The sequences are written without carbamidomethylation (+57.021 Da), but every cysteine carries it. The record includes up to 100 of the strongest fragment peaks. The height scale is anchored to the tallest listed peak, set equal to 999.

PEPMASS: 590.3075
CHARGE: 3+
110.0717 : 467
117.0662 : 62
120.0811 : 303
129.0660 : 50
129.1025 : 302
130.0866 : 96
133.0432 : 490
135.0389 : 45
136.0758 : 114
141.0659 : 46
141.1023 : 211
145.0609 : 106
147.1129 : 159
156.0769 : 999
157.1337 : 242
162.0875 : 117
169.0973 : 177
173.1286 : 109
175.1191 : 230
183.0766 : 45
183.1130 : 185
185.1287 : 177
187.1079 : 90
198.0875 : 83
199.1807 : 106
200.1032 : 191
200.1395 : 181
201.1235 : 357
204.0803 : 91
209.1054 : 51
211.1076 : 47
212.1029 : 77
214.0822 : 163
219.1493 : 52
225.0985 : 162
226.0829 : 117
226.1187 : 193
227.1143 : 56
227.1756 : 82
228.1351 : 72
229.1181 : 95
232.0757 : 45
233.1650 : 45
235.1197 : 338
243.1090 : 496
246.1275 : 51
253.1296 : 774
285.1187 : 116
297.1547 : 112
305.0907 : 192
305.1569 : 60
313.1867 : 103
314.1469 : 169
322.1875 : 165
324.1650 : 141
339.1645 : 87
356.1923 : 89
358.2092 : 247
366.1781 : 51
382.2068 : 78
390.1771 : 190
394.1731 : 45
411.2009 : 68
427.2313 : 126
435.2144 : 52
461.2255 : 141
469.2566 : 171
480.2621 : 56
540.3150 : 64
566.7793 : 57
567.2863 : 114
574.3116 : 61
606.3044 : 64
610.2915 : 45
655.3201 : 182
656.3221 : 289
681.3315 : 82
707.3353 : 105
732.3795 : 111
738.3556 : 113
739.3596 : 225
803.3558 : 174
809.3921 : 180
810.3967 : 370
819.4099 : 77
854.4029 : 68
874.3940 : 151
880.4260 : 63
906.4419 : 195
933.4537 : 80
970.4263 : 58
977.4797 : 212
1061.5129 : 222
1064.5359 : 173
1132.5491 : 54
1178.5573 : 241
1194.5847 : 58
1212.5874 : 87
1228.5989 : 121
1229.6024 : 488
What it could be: {"LAQNLPAGANSSALHAPH": "99%"}
Formula: C76H121N25O24
Intensity explained: 40%
Bonds covered: 14 of 17
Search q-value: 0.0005
Measured neutral mass: 1767.901 Da
What each peak is: 110.0717 -> Imm-H, 156.0769 -> y1+, 157.1337 -> a2+, 185.1287 -> b2+, 200.1032 -> internal AGA, 226.1187 -> internal PAG, 235.1197 -> y2-H2O+, 243.1090 -> internal GAN, 253.1296 -> y2+, 297.1547 -> internal PAGA, 313.1867 -> b3+, 314.1469 -> internal AQN, 322.1875 -> internal ALH, 324.1650 -> y3+, 356.1923 -> internal QNL, 411.2009 -> internal PAGAN, 427.2313 -> b4+, 461.2255 -> y4+, 540.3150 -> b5+, 566.7793 -> y12++, 574.3116 -> y5+, 606.3044 -> y13-H2O++, 732.3795 -> y7+, 819.4099 -> y8+, 933.4537 -> y9+, 1061.5129 -> y11+, 1132.5491 -> y12+, 1212.5874 -> y13-NH3+, 1229.6024 -> y13+

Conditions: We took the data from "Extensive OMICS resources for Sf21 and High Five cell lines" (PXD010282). Species in the dataset: Spodoptera frugiperda and Trichoplusia ni. Conditions of this sample: strain: Sf21; material: cells; extract: tryptic peptides, high pH reversed-phase prefractionated; method: MaxQuant Andromeda peak list, HCD FTMS. Proteolysis was carried out with trypsin. Note that fragments of known charge are reported as if singly charged.